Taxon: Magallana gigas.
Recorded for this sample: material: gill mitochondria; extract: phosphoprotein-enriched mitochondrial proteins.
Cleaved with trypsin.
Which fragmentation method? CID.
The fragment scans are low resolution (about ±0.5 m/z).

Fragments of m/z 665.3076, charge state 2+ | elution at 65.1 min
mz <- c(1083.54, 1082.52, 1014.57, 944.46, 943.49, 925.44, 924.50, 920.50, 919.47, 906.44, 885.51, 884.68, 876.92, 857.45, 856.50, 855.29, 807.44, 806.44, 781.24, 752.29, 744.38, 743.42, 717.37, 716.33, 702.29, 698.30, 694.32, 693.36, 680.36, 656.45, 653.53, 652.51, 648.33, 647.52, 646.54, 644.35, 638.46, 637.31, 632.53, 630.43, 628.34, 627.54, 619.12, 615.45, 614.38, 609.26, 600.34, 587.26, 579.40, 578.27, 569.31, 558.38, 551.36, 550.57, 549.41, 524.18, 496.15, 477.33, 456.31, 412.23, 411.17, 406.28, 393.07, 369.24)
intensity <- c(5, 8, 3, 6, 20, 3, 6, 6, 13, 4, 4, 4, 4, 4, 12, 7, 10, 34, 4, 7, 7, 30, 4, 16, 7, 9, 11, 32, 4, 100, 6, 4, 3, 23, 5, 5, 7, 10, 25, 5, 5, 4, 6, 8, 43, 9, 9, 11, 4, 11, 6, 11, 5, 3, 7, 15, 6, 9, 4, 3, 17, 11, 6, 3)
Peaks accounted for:
m/z 406.28: y4
m/z 477.33: y5 +A
m/z 578.27: y6 +T
m/z 693.36: y7 +D
m/z 806.44: y8 +L
m/z 919.47: y9 +L
m/z 1082.52: y10 +Y
m/z 411.17: b3 +C[+57.0215]SY
m/z 524.18: b4 +L
m/z 637.31: b5 +L
m/z 752.29: b6 +D
m/z 924.50: b8 +TA
m/z 393.07: b3-H2O
m/z 906.44: b8-H2O
m/z 496.15: a4
m/z 609.26: a5
m/z 656.45: precursor-H2O²⁺
m/z 412.23: b3 13C
m/z 579.40: y6 13C
m/z 694.32: y7 13C
m/z 807.44: y8 13C
m/z 920.50: y9 13C
m/z 925.44: b8 13C
m/z 1083.54: y10 13C
Hits: {"C[+57.0215]SYLLDTASSGR": "confident, 99%"}
PTMs: carbamidomethylation on C1 | Error: -1.8 ppm | Intensity explained: 49% | Order not fixed by the main ion series: C1-S2, S9-R12